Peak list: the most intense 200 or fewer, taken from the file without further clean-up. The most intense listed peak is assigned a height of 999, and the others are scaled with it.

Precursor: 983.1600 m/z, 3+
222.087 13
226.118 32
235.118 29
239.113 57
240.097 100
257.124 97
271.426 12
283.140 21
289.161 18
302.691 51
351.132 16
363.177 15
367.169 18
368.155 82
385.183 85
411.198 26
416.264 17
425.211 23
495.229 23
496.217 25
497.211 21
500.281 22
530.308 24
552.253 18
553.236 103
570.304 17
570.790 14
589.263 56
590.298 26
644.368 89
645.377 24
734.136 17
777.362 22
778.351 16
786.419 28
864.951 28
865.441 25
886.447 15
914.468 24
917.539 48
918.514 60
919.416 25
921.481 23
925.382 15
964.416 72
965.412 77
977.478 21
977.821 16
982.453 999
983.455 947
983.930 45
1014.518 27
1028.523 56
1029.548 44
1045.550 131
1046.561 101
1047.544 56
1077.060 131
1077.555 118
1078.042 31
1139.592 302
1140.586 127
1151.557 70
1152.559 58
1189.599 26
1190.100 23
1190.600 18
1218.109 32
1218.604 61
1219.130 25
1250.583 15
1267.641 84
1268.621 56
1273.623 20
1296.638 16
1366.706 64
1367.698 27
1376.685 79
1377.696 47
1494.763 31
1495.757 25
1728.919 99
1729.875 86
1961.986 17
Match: QQQQGPQPQAQPHQVQPQQQQLQNR (0.99)
PTMs: none
Monoisotopic mass: 2946.4557 Da
Protein's organism: Homo sapiens
Neutral mass: 2946.458 Da
Order not shown by the fragments: P6-Q7, Q9-Q11, P12-H13, P17-Q18, L22-Q23, N24-R25
Fragment annotation:
226.118	internal PQ
235.118	internal PH
239.113	b2-H2O
240.097	b2-NH3
257.124	b2
283.140	internal QGP
289.161	y2
363.177	internal QPH
367.169	b3-H2O
368.155	b3-NH3
385.183	b3
411.198	internal QQGP
425.211	internal QPQA
495.229	b4-H2O
496.217	b4-NH3
530.308	y4
552.253	b5-H2O
553.236	b5-NH3
570.304	y9^2
777.362	b7-H2O
778.351	b7-NH3
786.419	y6
864.951	y14^2
914.468	y7
977.478	p-NH3^3
977.821	p-NH3^3 M+1
1028.523	y17^2
1077.060	y18^2
1077.555	y18^2 M+1
1139.592	y9
1140.586	y9 M+1
1189.599	y20^2
1190.100	y20^2 M+1
1190.600	y20^2 M+2
1218.109	y21^2
1218.604	y21^2 M+1
1267.641	y10
1273.623	y22-NH3^2
1366.706	y11
1367.698	y11 M+1
1494.763	y12
1495.757	y12 M+1
1728.919	y14

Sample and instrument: Species of origin: Homo sapiens. Fragmented using HCD.